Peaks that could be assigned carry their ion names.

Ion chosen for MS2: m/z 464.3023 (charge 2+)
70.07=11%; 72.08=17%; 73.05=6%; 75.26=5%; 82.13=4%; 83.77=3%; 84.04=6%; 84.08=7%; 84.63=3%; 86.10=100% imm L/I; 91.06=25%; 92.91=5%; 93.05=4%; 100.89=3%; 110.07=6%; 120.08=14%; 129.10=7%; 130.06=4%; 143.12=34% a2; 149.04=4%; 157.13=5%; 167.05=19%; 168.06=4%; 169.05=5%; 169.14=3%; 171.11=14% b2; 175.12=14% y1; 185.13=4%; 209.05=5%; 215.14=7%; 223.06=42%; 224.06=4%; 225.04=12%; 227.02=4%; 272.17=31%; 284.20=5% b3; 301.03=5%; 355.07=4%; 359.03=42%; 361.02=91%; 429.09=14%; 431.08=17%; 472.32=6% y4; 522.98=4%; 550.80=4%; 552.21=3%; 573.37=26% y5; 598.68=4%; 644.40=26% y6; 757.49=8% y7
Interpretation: GLLATLLAR
Confidence: very strong, 99%
PTMs: none
Elemental formula: C42H78N12O11
Theoretical neutral mass: 926.5913 Da
Error: -1.4 ppm
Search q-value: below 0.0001
Source protein: Two-component response regulator (NITMOv2_3264, A0A0K2GFM9)
Location: 16-24
Organism: Nitrospira moscoviensis
Order taken from the database: G1-L2, L6-A8

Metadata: This one is from Nitrospira moscoviensis. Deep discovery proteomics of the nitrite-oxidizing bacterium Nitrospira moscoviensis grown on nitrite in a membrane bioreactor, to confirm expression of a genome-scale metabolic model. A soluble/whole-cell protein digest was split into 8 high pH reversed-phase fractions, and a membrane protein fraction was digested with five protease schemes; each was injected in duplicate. Peptides were generated by digestion with trypsin. Data were collected on Q Exactive.